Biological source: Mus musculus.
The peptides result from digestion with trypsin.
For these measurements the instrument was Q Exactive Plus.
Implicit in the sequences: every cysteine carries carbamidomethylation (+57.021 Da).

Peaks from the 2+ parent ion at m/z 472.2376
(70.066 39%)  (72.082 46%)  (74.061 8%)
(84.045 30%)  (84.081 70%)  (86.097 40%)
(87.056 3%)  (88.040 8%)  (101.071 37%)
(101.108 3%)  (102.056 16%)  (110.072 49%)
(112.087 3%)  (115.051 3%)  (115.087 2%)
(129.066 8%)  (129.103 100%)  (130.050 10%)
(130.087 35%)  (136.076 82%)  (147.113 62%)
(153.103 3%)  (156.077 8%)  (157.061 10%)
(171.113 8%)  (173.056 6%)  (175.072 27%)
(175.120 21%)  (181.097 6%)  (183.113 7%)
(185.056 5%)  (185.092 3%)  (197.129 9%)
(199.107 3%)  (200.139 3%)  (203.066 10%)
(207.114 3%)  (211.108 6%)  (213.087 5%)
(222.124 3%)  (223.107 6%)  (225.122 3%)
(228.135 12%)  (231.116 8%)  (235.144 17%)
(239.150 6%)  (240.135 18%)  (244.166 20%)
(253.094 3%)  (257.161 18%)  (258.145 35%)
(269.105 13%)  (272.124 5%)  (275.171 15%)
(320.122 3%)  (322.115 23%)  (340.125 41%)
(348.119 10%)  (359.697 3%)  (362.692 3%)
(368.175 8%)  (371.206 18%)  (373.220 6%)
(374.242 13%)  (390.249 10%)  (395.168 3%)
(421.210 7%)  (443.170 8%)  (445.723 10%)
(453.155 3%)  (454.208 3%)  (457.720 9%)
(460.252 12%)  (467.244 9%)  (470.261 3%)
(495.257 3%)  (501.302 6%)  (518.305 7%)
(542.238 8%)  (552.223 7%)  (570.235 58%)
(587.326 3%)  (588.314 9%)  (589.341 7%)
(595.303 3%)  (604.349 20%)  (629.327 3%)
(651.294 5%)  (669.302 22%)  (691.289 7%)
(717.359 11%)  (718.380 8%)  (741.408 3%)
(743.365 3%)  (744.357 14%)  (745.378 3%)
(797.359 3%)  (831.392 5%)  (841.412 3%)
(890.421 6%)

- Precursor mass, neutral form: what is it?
  Using (m/z − 1.00728) × 2, the mass is 942.461 Da.

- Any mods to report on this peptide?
  Negative.

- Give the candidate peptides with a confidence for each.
  SDHMVVQK
Certainty: 99%

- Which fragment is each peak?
  129.103 y1-H2O | 84.081 imm K-NH3 | 147.113 y1 | 570.235 b5 | 110.072 imm H | 72.082 imm V | 340.125 b3 | 101.071 imm Q | 258.145 y2-NH3 | 130.087 y1-NH3 | 84.045 imm Q-NH3 | 175.072 a2 | 322.115 b3-H2O | 669.302 b6 | 604.349 y5 | 257.161 y2-H2O | 371.206 y6++ | 275.171 y2 | 374.242 y3 | 203.066 b2 | 467.244 HMVV internal | 368.175 HMV internal | 88.040 imm D | 542.238 a5 | 552.223 b5-H2O | 185.056 b2-H2O | 651.294 b6-H2O | 453.155 b4-H2O | 362.692 y6-NH3++ | 741.408 y6 | 101.108 imm K | 587.326 y5-NH3 | 797.359 b7

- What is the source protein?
  AP-3 complex subunit beta-2 (Ap3b2, Q9JME5), residues 1007 to 1014.